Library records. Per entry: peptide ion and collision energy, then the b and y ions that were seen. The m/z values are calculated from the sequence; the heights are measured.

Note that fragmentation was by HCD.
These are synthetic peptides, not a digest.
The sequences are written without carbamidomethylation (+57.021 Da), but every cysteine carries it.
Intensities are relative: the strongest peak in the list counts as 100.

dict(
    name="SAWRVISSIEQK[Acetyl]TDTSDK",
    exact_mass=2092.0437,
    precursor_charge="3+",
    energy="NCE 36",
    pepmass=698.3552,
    data=[(147.113, 77, "y1+"), (159.076, 29, "b2+"), (262.140, 33, "y2+"), (349.172, 31, "y3+"), (450.219, 60, "y4+"), (501.257, 21, "b4+"), (565.246, 33, "y5+"), (600.325, 33, "b5+"), (666.294, 79, "y6+"), (713.409, 28, "b6+"), (800.441, 24, "b7+"), (836.400, 62, "y7+"), (887.473, 100, "b8+"), (964.458, 15, "y8+"), (1000.557, 31, "b9+"), (1093.501, 36, "y9+"), (1129.600, 39, "b10+"), (1257.659, 8, "b11+")]
)

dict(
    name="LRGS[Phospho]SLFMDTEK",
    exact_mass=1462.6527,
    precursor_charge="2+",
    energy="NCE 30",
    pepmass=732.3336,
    data=[(147.113, 88, "y1+"), (270.192, 30, "b2+"), (276.155, 32, "y2+"), (377.203, 100, "y3+"), (492.230, 42, "y4+"), (623.271, 30, "y5+"), (770.339, 21, "y6+"), (841.397, 38, "b7+"), (883.423, 28, "y7+"), (972.437, 27, "b8+"), (1087.464, 38, "b9+"), (1317.554, 15, "b11+")]
)

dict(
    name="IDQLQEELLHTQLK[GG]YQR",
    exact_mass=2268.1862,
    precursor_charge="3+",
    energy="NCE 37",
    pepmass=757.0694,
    data=[(175.119, 37, "y1+"), (229.118, 29, "b2+"), (303.178, 7, "y2+"), (357.177, 55, "b3+"), (466.241, 18, "y3+"), (470.261, 6, "b4+"), (594.318, 29, "y8++"), (707.402, 7, "y10++"), (708.379, 29, "y4+"), (821.463, 30, "y5+"), (836.444, 10, "y12++"), (949.521, 41, "y6+"), (1050.569, 100, "y7+"), (1187.628, 86, "y8+"), (1300.712, 40, "y9+"), (1413.796, 16, "y10+")]
)

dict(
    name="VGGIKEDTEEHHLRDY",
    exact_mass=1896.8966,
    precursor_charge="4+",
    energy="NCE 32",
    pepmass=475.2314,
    data=[(157.097, 4, "b2+"), (182.081, 10, "y1+"), (352.180, 10, "y5++"), (420.709, 10, "y6++"), (453.209, 4, "y3+"), (485.230, 4, "y7++"), (524.574, 12, "y12+++"), (549.752, 2, "y8++"), (562.269, 3, "y13+++"), (566.293, 11, "y4+"), (581.276, 9, "y14+++"), (600.276, 100, "y9++"), (657.789, 7, "y10++"), (703.352, 14, "y5+"), (722.310, 15, "y11++"), (786.358, 11, "y12++"), (840.411, 2, "y6+")]
)

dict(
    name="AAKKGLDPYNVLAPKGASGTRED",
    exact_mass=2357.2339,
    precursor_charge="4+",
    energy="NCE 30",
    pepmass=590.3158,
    data=[(134.045, 2, "y1+"), (143.081, 9, "b2+"), (200.139, 2, "b4++"), (342.706, 41, "b7++"), (391.232, 9, "b8++"), (399.271, 2, "b4+"), (424.243, 1, "b12+++"), (456.293, 2, "b5+"), (460.725, 11, "y9++"), (472.764, 30, "b9++"), (509.252, 91, "y10++"), (520.236, 1, "y4+"), (529.785, 33, "b10++"), (544.770, 58, "y11++"), (558.953, 28, "y16+++"), (569.377, 9, "b6+"), (577.258, 7, "y5+"), (579.319, 23, "b11++"), (597.295, 1, "y17+++"), (601.312, 100, "y12++"), (635.861, 5, "b12++"), (650.846, 41, "y13++"), (664.290, 11, "y6+"), (671.380, 4, "b13++"), (684.404, 30, "b7+"), (696.695, 3, "y20+++"), (707.868, 73, "y14++"), (735.327, 5, "y7+"), (739.394, 4, "y21+++"), (763.073, 2, "y22+++"), (781.457, 3, "b8+"), (789.400, 11, "y15++"), (792.348, 28, "y8+"), (837.926, 19, "y16++"), (920.443, 4, "y9+"), (944.520, 5, "b9+"), (1017.496, 20, "y10+"), (1058.563, 4, "b10+"), (1088.533, 7, "y11+"), (1201.617, 3, "y12+")]
)

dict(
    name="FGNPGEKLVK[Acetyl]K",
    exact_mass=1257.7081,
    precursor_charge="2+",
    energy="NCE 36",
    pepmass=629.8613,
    data=[(147.113, 17, "y1+"), (205.097, 31, "b2+"), (317.218, 48, "y2+"), (319.140, 19, "b3+"), (329.237, 1, "y5++"), (416.287, 16, "y3+"), (422.269, 8, "y7++"), (470.795, 100, "y8++"), (527.816, 8, "y9++"), (529.371, 18, "y4+"), (556.327, 7, "y10++"), (602.257, 3, "b6+"), (657.466, 14, "y5+"), (730.352, 1, "b7+"), (786.508, 7, "y6+"), (843.530, 21, "y7+"), (940.583, 48, "y8+"), (942.504, 6, "b9+"), (1054.625, 1, "y9+"), (1111.647, 3, "y10+")]
)

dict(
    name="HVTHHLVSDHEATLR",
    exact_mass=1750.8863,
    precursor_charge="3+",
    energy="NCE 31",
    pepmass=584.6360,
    data=[(175.119, 22, "y1+"), (237.135, 82, "b2+"), (288.203, 3, "y2+"), (306.654, 85, "b5++"), (338.182, 12, "b3+"), (363.196, 66, "b6++"), (363.698, 53, "y6++"), (389.251, 7, "y3+"), (412.730, 23, "b7++"), (421.212, 4, "y7++"), (456.246, 6, "b8++"), (460.288, 31, "y4+"), (464.728, 20, "y8++"), (475.241, 33, "b4+"), (513.759, 20, "b9++"), (514.262, 26, "y9++"), (570.804, 20, "y10++"), (582.289, 11, "b10++"), (589.330, 38, "y5+"), (612.300, 23, "b5+"), (639.333, 68, "y11++"), (646.810, 11, "b11++"), (682.329, 4, "b12++"), (707.863, 23, "y12++"), (725.384, 8, "b6+"), (726.389, 56, "y6+"), (758.387, 100, "y13++"), (807.921, 43, "y14++"), (824.453, 5, "b7+"), (841.416, 15, "y7+"), (928.448, 74, "y8+"), (1026.512, 12, "b9+"), (1027.517, 65, "y9+"), (1140.601, 27, "y10+"), (1277.660, 11, "y11+")]
)

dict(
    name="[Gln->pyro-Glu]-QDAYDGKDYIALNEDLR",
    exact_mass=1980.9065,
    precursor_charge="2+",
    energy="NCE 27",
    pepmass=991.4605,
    data=[(175.119, 11, "y1+"), (288.203, 77, "y2+"), (403.230, 11, "y3+"), (461.167, 9, "b4+"), (532.273, 8, "y4+"), (576.194, 11, "b5+"), (646.315, 36, "y5+"), (675.357, 13, "y11++"), (703.867, 76, "y12++"), (759.400, 42, "y6+"), (761.381, 30, "y13++"), (830.437, 100, "y7+"), (842.912, 13, "y14++"), (876.337, 34, "b8+"), (878.431, 46, "y15++"), (943.521, 38, "y8+"), (1039.400, 12, "b9+"), (1106.584, 42, "y9+"), (1152.484, 11, "b10+"), (1221.611, 65, "y10+"), (1223.521, 12, "b11+"), (1336.606, 8, "b12+"), (1406.727, 14, "y12+"), (1694.718, 11, "b15+")]
)

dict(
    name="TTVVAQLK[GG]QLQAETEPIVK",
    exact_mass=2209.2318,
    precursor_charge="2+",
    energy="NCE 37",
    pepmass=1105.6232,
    data=[(147.113, 11, "y1+"), (203.103, 23, "b2+"), (246.181, 40, "y2+"), (302.171, 32, "b3+"), (401.239, 23, "b4+"), (456.318, 100, "y4+"), (472.277, 10, "b5+"), (600.335, 9, "b6+"), (686.408, 14, "y6+"), (815.451, 12, "y7+"), (886.488, 28, "y8+"), (1014.547, 17, "y9+"), (1127.631, 26, "y10+"), (1255.689, 19, "y11+"), (1497.827, 20, "y12+")]
)

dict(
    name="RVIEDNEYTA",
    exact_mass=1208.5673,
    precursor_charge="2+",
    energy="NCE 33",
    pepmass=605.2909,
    data=[(191.103, 31, "y2+"), (256.177, 2, "b2+"), (364.190, 2, "b6++"), (369.261, 7, "b3+"), (428.712, 5, "b7++"), (498.303, 7, "b4+"), (560.767, 7, "b9++"), (613.330, 20, "b5+"), (727.373, 24, "b6+"), (856.416, 100, "b7+"), (1019.479, 28, "b8+")]
)

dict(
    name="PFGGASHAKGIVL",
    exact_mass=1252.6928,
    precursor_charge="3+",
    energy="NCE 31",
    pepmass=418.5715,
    data=[(132.102, 100, "y1+"), (231.170, 43, "y2+"), (245.128, 53, "b2+"), (302.150, 10, "b3+"), (327.653, 15, "b7++"), (359.171, 3, "b4+"), (363.172, 4, "b8++"), (369.237, 6, "y7++"), (412.753, 3, "y8++"), (427.219, 17, "b9++"), (430.208, 9, "b5+"), (455.730, 53, "b10++"), (505.293, 16, "y11++"), (512.272, 36, "b11++"), (517.241, 7, "b6+"), (529.371, 5, "y5+"), (561.806, 9, "b12++"), (578.827, 15, "y12++"), (600.408, 10, "y6+"), (654.299, 8, "b7+"), (725.337, 9, "b8+"), (737.467, 7, "y7+"), (824.499, 2, "y8+"), (853.432, 3, "b9+"), (910.453, 8, "b10+"), (1023.537, 3, "b11+")]
)

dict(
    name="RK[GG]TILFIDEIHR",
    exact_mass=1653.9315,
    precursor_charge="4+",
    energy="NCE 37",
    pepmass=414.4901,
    data=[(156.593, 1, "y2++"), (175.119, 38, "y1+"), (213.135, 6, "y3++"), (312.178, 23, "y2+"), (335.169, 4, "y5++"), (391.711, 5, "y6++"), (399.246, 6, "b2+"), (425.262, 27, "y3+"), (465.246, 3, "y7++"), (500.294, 19, "b3+"), (554.305, 44, "y4+"), (613.378, 18, "b4+"), (669.331, 100, "y5+"), (726.462, 5, "b5+"), (782.416, 34, "y6+"), (873.531, 2, "b6+"), (929.484, 11, "y7+")]
)

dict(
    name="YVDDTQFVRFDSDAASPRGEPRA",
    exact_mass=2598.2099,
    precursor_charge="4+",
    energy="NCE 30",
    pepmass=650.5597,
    data=[(263.139, 9, "b2+"), (343.209, 12, "y3+"), (378.166, 2, "b3+"), (506.270, 10, "y10++"), (544.601, 1, "y15+++"), (607.300, 3, "y12++"), (626.647, 3, "y17+++"), (669.333, 4, "y18+++"), (703.015, 10, "y19+++"), (741.358, 10, "y20+++"), (779.700, 100, "y21+++"), (812.723, 18, "y22+++")]
)

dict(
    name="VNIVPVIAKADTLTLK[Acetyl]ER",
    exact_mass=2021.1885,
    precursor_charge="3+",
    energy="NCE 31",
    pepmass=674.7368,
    data=[(175.119, 2, "y1+"), (214.119, 64, "b2+"), (304.162, 2, "y2+"), (327.203, 42, "b3+"), (426.271, 4, "b4+"), (474.267, 4, "y3+"), (587.351, 5, "y4+"), (608.848, 6, "y10++"), (644.367, 7, "y11++"), (688.399, 10, "y5+"), (700.909, 14, "y12++"), (750.443, 5, "y13++"), (798.970, 100, "y14++"), (801.483, 4, "y6+"), (848.504, 21, "y15++"), (902.531, 9, "y7+"), (905.046, 8, "y16++"), (962.067, 4, "y17++"), (1017.557, 15, "y8+"), (1088.595, 35, "y9+"), (1216.690, 18, "y10+"), (1287.727, 18, "y11+"), (1400.811, 5, "y12+"), (1596.932, 3, "y14+")]
)